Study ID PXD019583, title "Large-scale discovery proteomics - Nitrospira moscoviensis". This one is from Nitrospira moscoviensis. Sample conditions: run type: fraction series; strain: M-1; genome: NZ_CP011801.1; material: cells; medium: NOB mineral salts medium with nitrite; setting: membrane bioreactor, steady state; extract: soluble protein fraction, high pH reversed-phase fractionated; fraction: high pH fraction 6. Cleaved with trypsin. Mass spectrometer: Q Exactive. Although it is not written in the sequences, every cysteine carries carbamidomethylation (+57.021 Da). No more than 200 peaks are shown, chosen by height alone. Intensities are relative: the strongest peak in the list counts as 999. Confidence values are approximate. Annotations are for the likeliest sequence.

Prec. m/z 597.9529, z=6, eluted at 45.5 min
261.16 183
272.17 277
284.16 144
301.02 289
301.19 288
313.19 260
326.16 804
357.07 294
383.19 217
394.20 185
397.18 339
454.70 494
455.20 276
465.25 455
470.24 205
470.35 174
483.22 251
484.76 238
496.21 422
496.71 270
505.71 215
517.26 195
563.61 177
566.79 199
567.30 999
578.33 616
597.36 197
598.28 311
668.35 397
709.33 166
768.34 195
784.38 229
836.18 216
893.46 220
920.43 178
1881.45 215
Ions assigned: {"470.24": "y4", "567.30": "y5", "284.16": "y5 2+", "668.35": "y6", "920.43": "y8", "517.26": "y9 2+", "566.79": "y10 2+", "326.16": "y6-NH3 2+", "394.20": "y7-H2O 2+", "313.19": "internal QAL", "465.25": "internal VIDH"}
Assignment: FVQALQHEHLTCAKPGCGGPM[Oxidation]DVIDHTPHSAR
Certainty: 0.60
Neutral mass: 3581.674 Da